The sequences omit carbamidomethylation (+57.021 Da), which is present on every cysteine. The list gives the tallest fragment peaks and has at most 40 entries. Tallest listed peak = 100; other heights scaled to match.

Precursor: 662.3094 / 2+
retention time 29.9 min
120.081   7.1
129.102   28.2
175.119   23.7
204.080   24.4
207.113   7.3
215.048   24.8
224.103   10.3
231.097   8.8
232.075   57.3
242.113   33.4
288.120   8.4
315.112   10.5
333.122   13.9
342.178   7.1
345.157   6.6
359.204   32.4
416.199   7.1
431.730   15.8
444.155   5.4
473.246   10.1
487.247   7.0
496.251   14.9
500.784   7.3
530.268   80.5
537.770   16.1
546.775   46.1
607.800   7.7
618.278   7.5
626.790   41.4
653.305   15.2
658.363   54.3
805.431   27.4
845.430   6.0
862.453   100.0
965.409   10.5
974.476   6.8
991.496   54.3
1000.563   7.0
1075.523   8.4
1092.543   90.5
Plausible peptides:
* ACTEGFKGNPSR	99%
PTMs: only the fixed ones | Theoretical neutral mass: 1322.6037 Da | Intensity explained: 85% | Bonds covered: 10 of 11 | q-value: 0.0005 | Termini: one end was not made by the enzyme
Peak labels: 120.081 -> immonium F, 175.119 -> y1, 204.080 -> a2, 231.097 -> int. TE, 232.075 -> b2, 288.120 -> int. TEG, 315.112 -> b3-H2O, 333.122 -> b3, 342.178 -> y3-NH3, 359.204 -> y3, 431.730 -> y8(2+), 444.155 -> b4-H2O, 473.246 -> y4, 487.247 -> y9-H2O(2+), 496.251 -> y9(2+), 530.268 -> y5, 537.770 -> y10-H2O(2+), 546.775 -> y10(2+), 618.278 -> y11-NH3(2+), 626.790 -> y11(2+), 653.305 -> parent-H2O(2+), 658.363 -> y6, 805.431 -> y7, 845.430 -> y8-NH3, 862.453 -> y8, 965.409 -> b9, 974.476 -> y9-NH3, 991.496 -> y9, 1075.523 -> y10-NH3, 1092.543 -> y10

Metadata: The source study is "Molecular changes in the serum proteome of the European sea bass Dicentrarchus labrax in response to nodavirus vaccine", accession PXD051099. This sample is of Dicentrarchus labrax origin. Sample details: material: blood serum. Protease for the digest: trypsin. The mass spectrometer used for acquisition was Orbitrap Exploris 480.